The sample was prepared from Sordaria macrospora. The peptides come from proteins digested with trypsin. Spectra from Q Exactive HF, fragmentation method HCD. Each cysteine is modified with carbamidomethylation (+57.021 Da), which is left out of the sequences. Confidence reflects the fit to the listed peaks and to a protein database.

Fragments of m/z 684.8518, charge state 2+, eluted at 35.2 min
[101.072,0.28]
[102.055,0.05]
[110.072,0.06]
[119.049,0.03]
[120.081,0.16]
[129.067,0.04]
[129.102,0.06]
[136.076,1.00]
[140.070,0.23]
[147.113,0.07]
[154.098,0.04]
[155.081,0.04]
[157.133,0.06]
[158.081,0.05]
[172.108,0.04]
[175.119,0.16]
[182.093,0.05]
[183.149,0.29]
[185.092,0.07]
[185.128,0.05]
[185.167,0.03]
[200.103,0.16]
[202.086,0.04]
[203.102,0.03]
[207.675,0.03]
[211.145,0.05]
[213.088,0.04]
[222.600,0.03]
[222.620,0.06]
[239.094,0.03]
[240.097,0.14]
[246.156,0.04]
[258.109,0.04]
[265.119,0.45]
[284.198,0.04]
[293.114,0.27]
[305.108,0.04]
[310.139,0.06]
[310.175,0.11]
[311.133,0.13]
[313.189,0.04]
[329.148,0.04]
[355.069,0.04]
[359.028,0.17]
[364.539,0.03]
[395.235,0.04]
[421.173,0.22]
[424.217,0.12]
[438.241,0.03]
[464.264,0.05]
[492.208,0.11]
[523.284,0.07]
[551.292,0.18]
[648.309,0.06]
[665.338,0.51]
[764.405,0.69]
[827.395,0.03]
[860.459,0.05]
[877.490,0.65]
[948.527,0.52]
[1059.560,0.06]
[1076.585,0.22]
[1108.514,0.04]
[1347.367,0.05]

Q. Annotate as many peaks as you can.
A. 101.072 imm(Q) | 102.055 imm(E) | 120.081 imm(F) | 136.076 imm(Y) | 157.133 int. AL-28 | 172.108 int. QA-28 | 175.119 y1 | 185.128 int. AL | 200.103 int. QA | 240.097 int. EQ-18 | 246.156 y2 | 258.109 int. EQ | 265.119 a2 | 284.198 int. ALV | 293.114 b2 | 311.133 int. EQA-18 | 313.189 int. QAL | 329.148 int. EQA | 421.173 b3 | 464.264 y4 | 492.208 b4 | 551.292 y5 | 648.309 y6-17 | 665.338 y6 | 764.405 y7 | 860.459 y8-17 | 877.490 y8 | 948.527 y9 | 1059.560 y10-17 | 1076.585 y10

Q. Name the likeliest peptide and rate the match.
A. {"YEQALVNSFAAR": "very strong"}

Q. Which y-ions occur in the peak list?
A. y1, y2, y4, y5, y6, y7, y8, y9 and y10.

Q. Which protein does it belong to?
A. 6-phosphogluconolactonase (SMACR_00174, A0A8S8ZIU3), residues 128 to 139.

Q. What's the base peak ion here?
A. For m/z 136.076, the assignment is imm(Y): the immonium ion of tyrosine.

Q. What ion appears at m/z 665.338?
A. Peak at m/z 665.338, assigned y6: the last 6 residues (NSFAAR), charge 1+.